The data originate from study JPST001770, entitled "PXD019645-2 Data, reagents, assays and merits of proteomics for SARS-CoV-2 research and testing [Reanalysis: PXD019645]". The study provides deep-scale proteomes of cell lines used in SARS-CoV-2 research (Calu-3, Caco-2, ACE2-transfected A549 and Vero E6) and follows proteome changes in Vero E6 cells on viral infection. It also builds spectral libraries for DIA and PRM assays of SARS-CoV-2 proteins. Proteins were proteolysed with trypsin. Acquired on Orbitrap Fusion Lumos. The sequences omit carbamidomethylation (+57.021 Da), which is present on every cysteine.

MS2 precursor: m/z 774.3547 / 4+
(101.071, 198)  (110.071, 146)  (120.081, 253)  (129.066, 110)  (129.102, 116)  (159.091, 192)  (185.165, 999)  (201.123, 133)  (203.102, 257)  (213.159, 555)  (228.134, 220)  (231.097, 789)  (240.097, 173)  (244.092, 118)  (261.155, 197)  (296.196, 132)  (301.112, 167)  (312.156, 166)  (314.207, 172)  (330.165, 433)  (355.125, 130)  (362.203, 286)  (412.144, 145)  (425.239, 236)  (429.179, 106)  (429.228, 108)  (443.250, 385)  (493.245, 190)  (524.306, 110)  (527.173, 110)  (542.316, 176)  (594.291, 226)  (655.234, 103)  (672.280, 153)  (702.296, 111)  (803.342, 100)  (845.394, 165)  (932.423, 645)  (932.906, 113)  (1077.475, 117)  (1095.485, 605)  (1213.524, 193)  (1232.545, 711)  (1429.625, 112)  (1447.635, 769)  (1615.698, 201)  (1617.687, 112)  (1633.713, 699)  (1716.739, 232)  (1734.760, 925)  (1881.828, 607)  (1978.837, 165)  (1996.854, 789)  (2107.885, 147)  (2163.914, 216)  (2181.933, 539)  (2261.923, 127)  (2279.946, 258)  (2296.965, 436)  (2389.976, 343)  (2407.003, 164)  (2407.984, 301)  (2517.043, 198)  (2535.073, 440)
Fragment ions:
y2 +NK: 261.155
y3 +T: 362.203
y4 +M: 493.245
y5 +T: 594.291
y8 +GGH: 845.394
y9 +S: 932.423
y10 +Y: 1095.485
y11 +H: 1232.545
y13 +SQ: 1447.635
y14 +W: 1633.713
y15 +T: 1734.760
y16 +F: 1881.828
y17 +D: 1996.854
y19 +GQ: 2181.933
y20 +D: 2296.965
b2 +IV: 213.159
b3 +T: 314.207
b4 +E: 443.250
b5 +V: 542.316
y1-H2O: 129.102
y10-H2O: 1077.475
y13-H2O: 1429.625
y14-H2O: 1615.698
y15-H2O: 1716.739
y16-NH3^2+: 932.906
y17-H2O: 1978.837
y18-NH3: 2107.885
y19-H2O: 2163.914
y20-NH3: 2279.946
y21-H2O: 2407.003
y21-NH3: 2407.984
y22-H2O: 2535.073
b3-H2O: 296.196
b4-H2O: 425.239
b5-H2O: 524.306
a2: 185.165
int(VT): 201.123
int(TE-CO): 203.102
int(VQ): 228.134
int(TE): 231.097
int(QD): 244.092
int(QDG): 301.112
int(VTE-H2O): 312.156
int(VTE): 330.165
imm Q: 101.071
imm H: 110.071
imm F: 120.081
imm W: 159.091
Leading candidate: IVTEVQQDGQDFTWSQHYSGGHTMTNK, secure
Mods: none
Formula: C133H196N38O46S
Monoisotopic mass: 3093.3887 Da
Precursor mass error: +0.3 ppm
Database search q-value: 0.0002
Residues whose order the peaks leave open: I1-V2, G9-Q10, S15-Q16, G20-H22, N26-K27